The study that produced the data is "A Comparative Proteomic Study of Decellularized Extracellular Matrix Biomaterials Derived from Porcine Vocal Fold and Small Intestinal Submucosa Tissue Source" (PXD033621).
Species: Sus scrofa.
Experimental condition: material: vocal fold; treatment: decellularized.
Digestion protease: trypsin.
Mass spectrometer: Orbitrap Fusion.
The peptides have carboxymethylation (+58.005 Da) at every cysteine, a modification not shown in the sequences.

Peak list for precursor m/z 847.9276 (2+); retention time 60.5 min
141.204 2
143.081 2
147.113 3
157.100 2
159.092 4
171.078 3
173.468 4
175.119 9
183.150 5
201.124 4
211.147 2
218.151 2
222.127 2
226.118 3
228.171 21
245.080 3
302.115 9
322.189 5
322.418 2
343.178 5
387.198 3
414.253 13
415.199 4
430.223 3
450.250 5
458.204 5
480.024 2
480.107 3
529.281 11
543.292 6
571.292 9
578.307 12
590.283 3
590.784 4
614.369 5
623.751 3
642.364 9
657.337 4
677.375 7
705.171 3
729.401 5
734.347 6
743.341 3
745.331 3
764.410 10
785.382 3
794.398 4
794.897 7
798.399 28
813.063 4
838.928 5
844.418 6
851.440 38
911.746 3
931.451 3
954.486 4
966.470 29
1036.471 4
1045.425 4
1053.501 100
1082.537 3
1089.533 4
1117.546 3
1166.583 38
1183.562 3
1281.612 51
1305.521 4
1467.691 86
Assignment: VKWDISDSSVQQFR
Assignment confidence: 0.99
Could also be: none
PTMs: none
Formula: C75H115N21O24
Calculated monoisotopic mass: 1693.8424 Da
Backbone bonds with an ion: 13 of 13
Labelled peaks: y1 175.12 | y2 322.19 | y3 450.25 | y4 578.31 | y5 677.38 | y6 764.41 | y7 851.44 | y8 966.47 | y9 1053.50 | y10 1166.58 | y11 1281.61 | y12 1467.69 | y12++ 734.35 | y13++ 798.40 | b2 228.17 | b3 414.25 | b4 529.28 | b5 642.36 | b6 729.40 | b7 844.42 | b8 931.45 | b10 1117.55 | y9-NH3 1036.47 | b2-NH3 211.15 | a5 614.37 | precursor-H2O++ 838.93 | internal-IS 201.12 | internal-WD 302.12 | internal-WDI 415.20 | internal-KWDI 543.29 | imm. W 159.09